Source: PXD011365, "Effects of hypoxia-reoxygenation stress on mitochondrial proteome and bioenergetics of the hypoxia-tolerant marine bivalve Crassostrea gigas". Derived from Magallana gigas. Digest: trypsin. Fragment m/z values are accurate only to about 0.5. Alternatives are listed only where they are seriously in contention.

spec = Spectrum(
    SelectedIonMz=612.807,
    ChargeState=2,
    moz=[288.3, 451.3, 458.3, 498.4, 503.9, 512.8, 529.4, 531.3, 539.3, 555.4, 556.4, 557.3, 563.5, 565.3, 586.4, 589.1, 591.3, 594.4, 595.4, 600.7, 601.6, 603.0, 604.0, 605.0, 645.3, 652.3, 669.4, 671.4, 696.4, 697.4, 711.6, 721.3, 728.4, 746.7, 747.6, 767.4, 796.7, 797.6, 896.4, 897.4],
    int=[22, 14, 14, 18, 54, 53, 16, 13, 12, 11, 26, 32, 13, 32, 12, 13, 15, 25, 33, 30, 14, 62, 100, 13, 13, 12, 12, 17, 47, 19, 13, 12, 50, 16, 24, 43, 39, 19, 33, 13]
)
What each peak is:
m/z 288.3: y2
m/z 451.3: y3
m/z 565.3: y4
m/z 696.4: y5
m/z 767.4: y6
m/z 896.4: y7
m/z 512.8: y8²⁺
m/z 556.4: y9²⁺
m/z 458.3: b4
m/z 529.4: b5
m/z 604.0: precursor-H2O²⁺
m/z 697.4: y5 isotope
m/z 897.4: y7 isotope
Candidate peptides:
  LSQEAMNYLR, 99%
Share of listed intensity explained: 42%
Bonds covered: 8 of 9
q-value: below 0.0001
Taxon: Magallana gigas
Stretches of unproven order: L9-R10